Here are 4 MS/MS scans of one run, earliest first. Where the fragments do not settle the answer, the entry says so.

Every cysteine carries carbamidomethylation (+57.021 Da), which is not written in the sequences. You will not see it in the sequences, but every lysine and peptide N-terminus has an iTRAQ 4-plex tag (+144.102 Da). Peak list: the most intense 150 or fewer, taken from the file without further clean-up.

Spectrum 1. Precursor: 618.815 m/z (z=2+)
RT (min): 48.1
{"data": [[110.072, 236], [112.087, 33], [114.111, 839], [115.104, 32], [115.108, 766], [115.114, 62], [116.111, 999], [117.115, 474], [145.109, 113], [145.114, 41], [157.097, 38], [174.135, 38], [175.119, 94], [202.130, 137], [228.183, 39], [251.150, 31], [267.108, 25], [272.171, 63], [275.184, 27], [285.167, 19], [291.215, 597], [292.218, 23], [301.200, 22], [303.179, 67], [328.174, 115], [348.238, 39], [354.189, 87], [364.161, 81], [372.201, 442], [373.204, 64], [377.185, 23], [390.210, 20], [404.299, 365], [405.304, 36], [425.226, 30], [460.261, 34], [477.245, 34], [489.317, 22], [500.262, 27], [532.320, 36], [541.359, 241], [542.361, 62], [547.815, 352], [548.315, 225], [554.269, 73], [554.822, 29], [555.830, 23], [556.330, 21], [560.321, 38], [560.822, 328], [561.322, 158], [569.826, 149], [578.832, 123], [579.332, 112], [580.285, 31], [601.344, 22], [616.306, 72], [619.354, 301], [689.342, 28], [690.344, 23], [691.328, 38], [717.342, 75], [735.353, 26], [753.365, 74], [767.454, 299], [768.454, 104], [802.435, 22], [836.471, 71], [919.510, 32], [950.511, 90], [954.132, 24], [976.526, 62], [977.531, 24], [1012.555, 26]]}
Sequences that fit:
#1 GTS(+79.97)PEHLK (firm)
Modified residues: phosphorylation on S3; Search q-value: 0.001; Species: Mus musculus; Neutral mass: 1235.615 Da; Order taken from the database: P4-E5
Marked peaks: 291.22 (y1 +K) | 404.30 (y2 +L) | 541.36 (y3 +H) | 767.45 (y5 +PE) | 202.13 (b1 +G) | 303.18 (b2 +T) | 836.47 (y6-H3PO4) | 285.17 (b2-H2O) | 372.20 (b3-H3PO4) | 735.35 (b6-H3PO4) | 174.14 (a1) | 275.18 (a2) | 569.83 (p-H3PO4(2+)) | 251.15 (int. HL) | 267.11 (int. EH) | 364.16 (int. PEH) | 477.25 (int. PEHL) | 110.07 (immonium H) | 145.11 (intact tag) | 114.11 (reporter ion) | 115.10 (reporter ion) | 115.11 (reporter ion) | 115.11 (reporter ion) | 116.11 (reporter ion) | 117.12 (reporter ion) | 292.22 (y1 M+1) | 373.20 (b3-H3PO4 M+1) | 405.30 (y2 M+1) | 542.36 (y3 M+1) | 768.45 (y5 M+1)

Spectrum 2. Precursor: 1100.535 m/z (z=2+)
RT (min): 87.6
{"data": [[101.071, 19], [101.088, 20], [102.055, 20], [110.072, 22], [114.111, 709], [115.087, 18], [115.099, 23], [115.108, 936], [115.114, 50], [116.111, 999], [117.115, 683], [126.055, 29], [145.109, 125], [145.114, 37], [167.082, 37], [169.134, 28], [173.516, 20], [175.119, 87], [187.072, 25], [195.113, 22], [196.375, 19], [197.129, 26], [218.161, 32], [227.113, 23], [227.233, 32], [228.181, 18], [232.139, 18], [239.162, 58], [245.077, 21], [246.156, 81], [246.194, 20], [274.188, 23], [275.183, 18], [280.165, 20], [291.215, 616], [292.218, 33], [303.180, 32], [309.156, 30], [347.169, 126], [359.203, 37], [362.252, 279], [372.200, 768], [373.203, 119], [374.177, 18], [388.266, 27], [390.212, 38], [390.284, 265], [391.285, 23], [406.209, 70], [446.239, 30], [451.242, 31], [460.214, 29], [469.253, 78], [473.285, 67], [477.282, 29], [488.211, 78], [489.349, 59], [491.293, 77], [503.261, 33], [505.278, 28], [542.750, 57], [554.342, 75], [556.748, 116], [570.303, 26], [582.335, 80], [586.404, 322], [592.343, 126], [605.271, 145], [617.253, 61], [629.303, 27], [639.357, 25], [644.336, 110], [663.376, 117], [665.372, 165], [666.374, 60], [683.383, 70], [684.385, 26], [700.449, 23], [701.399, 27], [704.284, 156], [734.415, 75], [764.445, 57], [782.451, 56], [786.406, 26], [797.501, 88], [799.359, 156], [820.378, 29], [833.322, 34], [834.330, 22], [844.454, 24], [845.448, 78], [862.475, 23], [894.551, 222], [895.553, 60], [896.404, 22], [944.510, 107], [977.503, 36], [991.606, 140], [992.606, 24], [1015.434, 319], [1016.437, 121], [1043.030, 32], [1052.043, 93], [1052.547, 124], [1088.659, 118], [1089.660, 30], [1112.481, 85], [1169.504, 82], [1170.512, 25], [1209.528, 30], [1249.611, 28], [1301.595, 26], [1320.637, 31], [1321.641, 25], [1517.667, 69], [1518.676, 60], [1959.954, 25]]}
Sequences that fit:
#1 TGS(+79.97)PLTVATGNDQAATEAK (fair)
#2 TGSPLT(+79.97)VATGNDQAATEAK (speculative)
Same sequence; the site is what is uncertain.
Species: Mus musculus; Neutral mass: 2199.055 Da
Marked peaks under the best match: 291.22 (y1 +K) | 362.25 (y2 +A) | 491.29 (y3 +E) | 592.34 (y4 +T) | 663.38 (y5 +A) | 734.42 (y6 +A) | 862.48 (y7 +Q) | 977.50 (y8 +D) | 1249.61 (y11 +TGN) | 1320.64 (y12 +A) | 246.16 (b1 +T) | 303.18 (b2 +G) | 274.19 (y1-NH3) | 473.29 (y3-H2O) | 844.45 (y7-H2O) | 845.45 (y7-NH3) | 372.20 (b3-H3PO4) | 469.25 (b4-H3PO4) | 582.34 (b5-H3PO4) | 683.38 (b6-H3PO4) | 782.45 (b7-H3PO4) | 218.16 (a1) | 275.18 (a2) | 101.07 (immonium Q) | 102.06 (immonium E) | 145.11 (intact tag) | 114.11 (reporter ion) | 115.11 (reporter ion) | 115.11 (reporter ion) | 116.11 (reporter ion) | 117.12 (reporter ion) | 292.22 (y1 M+1) | 373.20 (b3-H3PO4 M+1) | 684.39 (b6-H3PO4 M+1) | 1321.64 (y12 M+1)

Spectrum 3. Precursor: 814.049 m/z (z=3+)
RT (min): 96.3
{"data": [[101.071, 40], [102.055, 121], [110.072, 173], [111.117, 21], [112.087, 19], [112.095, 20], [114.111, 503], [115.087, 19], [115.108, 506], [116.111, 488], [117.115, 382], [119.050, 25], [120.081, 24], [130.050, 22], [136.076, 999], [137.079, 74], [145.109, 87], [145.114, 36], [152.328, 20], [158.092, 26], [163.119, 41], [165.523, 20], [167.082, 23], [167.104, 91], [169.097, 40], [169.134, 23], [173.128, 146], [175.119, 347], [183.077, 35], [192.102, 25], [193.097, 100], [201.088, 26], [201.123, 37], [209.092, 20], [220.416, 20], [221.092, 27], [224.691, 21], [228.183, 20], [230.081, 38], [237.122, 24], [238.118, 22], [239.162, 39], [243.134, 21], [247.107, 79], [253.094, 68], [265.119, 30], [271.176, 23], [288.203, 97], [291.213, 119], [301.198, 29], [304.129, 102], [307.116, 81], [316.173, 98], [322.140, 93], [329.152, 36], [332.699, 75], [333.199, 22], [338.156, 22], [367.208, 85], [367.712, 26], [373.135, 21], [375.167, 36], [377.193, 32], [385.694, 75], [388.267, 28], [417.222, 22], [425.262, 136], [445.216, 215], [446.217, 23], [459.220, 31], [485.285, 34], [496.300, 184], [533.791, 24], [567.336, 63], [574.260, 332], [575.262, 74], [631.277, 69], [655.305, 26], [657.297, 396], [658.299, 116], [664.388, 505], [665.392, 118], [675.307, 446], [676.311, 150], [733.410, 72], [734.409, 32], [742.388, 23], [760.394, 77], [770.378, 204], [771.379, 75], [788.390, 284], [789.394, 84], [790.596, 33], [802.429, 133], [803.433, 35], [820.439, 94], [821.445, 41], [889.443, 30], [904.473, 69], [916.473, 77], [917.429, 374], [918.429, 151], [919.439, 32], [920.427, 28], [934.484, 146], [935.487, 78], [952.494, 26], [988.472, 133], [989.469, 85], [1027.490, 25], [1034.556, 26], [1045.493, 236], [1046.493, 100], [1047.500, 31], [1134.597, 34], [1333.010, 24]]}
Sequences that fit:
#1 GNEETLEAGYTVNSS(+79.97)PAAHIR (firm)
Modified residues: phosphorylation on S15; Species: Mus musculus; Neutral mass: 2439.125 Da; Order taken from the database: G1-N2, Y10-S15
Marked peaks: 175.12 (y1 +R) | 288.20 (y2 +I) | 425.26 (y3 +H) | 496.30 (y4 +A) | 567.34 (y5 +A) | 664.39 (y6 +P) | 332.70 (y6(2+)) | 316.17 (b2 +GN) | 445.22 (b3 +E) | 574.26 (b4 +E) | 675.31 (b5 +T) | 788.39 (b6 +L) | 917.43 (b7 +E) | 988.47 (b8 +A) | 1045.49 (b9 +G) | 158.09 (y1-NH3) | 271.18 (y2-NH3) | 733.41 (y7-H3PO4) | 367.21 (y7-H3PO4(2+)) | 820.44 (y8-H3PO4) | 934.48 (y9-H3PO4) | 1134.60 (y11-H3PO4) | 657.30 (b5-H2O) | 770.38 (b6-H2O) | 1027.49 (b9-H2O) | 417.22 (a3) | 760.39 (a6) | 889.44 (a7) | 169.10 (int. PA) | 173.13 (int. TV-CO) | 183.08 (int. EA-H2O) | 193.10 (int. GY-CO) | 201.09 (int. EA) | 201.12 (int. TV) | 221.09 (int. GY) | 237.12 (int. YT-CO) | 243.13 (int. LE) | 247.11 (int. YT-H2O) | 265.12 (int. YT) | 304.13 (int. GYT-H2O) | 322.14 (int. GYT) | 373.14 (int. NEE) | 377.19 (int. PAAH) | 102.06 (immonium E) | 110.07 (immonium H) | 112.09 (immonium R-NH3) | 136.08 (immonium Y) | 145.11 (intact tag) | 114.11 (reporter ion) | 115.11 (reporter ion) | 116.11 (reporter ion) | 117.12 (reporter ion) | 137.08 (immonium Y M+1) | 333.20 (y6(2+) M+1) | 367.71 (y7-H3PO4(2+) M+1) | 446.22 (b3 M+1) | 575.26 (b4 M+1) | 658.30 (b5-H2O M+1) | 665.39 (y6 M+1) | 676.31 (b5 M+1) | 734.41 (y7-H3PO4 M+1) | 771.38 (b6-H2O M+1) | 789.39 (b6 M+1) | 821.45 (y8-H3PO4 M+1) | 918.43 (b7 M+1) | 919.44 (b7 M+2) | 935.49 (y9-H3PO4 M+1) | 989.47 (b8 M+1) | 1046.49 (b9 M+1) | 1047.50 (b9 M+2)

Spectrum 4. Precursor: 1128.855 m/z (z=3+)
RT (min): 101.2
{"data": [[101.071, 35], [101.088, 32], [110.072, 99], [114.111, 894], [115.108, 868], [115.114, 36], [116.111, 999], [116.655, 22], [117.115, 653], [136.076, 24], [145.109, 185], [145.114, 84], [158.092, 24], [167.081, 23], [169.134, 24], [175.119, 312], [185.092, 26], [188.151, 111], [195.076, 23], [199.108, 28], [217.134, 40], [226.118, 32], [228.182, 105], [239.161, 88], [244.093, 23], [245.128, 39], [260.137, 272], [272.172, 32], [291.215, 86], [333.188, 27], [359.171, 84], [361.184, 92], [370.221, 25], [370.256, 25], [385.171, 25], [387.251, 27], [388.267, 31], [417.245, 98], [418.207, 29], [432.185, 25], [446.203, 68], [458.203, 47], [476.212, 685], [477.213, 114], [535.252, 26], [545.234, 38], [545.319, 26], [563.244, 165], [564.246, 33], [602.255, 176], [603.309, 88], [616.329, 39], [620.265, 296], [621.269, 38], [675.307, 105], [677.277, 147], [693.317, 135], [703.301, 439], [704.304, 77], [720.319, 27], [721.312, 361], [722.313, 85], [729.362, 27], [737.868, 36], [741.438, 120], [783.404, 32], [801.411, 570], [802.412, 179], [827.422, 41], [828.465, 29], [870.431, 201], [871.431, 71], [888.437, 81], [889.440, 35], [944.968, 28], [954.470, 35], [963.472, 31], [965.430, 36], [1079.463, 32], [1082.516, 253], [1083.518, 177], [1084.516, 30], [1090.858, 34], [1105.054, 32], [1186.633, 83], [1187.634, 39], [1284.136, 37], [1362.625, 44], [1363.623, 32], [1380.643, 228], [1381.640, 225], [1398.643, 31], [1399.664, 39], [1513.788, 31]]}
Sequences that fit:
#1 DTDSGTPFNSPVSANKPSNPDS(+79.97)PTGEIER (good)
#2 DTDSGTPFNS(+79.97)PVSANKPSNPDSPTGEIER (speculative)
Same sequence; the site is what is uncertain.
Modified residues: phosphorylation on S22; Species: Mus musculus; Neutral mass: 3383.543 Da; Order taken from the database: P7-F8, N9-V12, S13-S22, P23-T24, G25-E26, I27-E28
Marked peaks under the best match: 175.12 (y1 +R) | 417.25 (y3 +IE) | 603.31 (y5 +GE) | 801.41 (y7 +PT) | 260.14 (b1 +D) | 361.18 (b2 +T) | 476.21 (b3 +D) | 563.24 (b4 +S) | 620.27 (b5 +G) | 721.31 (b6 +T) | 965.43 (b8 +PF) | 1362.63 (b12) | 158.09 (y1-NH3) | 783.40 (y7-H2O) | 870.43 (y8-H3PO4) | 1082.52 (y10-H3PO4) | 1380.64 (y13-H3PO4) | 458.20 (b3-H2O) | 545.23 (b4-H2O) | 602.26 (b5-H2O) | 703.30 (b6-H2O) | 944.97 (b16-H2O(2+)) | 333.19 (a2) | 535.25 (a4) | 693.32 (a6) | 167.08 (int. SP-H2O) | 185.09 (int. SP) | 199.11 (int. TP) | 217.13 (int. PF-CO) | 245.13 (int. PF) | 359.17 (int. PFN) | 370.26 (int. KP) | 385.17 (int. PTGE) | 446.20 (int. PFNS) | 545.32 (int. SANK) | 741.44 (int. PVSANK) | 145.11 (intact tag) | 114.11 (reporter ion) | 115.11 (reporter ion) | 115.11 (reporter ion) | 116.11 (reporter ion) | 117.12 (reporter ion) | 477.21 (b3 M+1) | 564.25 (b4 M+1) | 621.27 (b5 M+1) | 704.30 (b6-H2O M+1) | 722.31 (b6 M+1) | 802.41 (y7 M+1) | 871.43 (y8-H3PO4 M+1) | 1083.52 (y10-H3PO4 M+1) | 1084.52 (y10-H3PO4 M+2) | 1363.62 (b12 M+1) | 1381.64 (y13-H3PO4 M+1)

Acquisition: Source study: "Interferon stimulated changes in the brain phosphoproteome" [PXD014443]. The sample comes from Mus musculus. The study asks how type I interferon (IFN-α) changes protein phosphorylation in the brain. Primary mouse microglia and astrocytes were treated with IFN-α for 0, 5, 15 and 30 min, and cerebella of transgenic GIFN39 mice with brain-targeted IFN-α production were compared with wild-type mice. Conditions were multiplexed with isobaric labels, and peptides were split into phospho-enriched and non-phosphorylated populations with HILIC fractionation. Sample details: material: primary astrocytes; extract: singly phosphorylated peptides; fraction: 2. Proteolytic enzyme: trypsin. Note that the instrument was Q Exactive.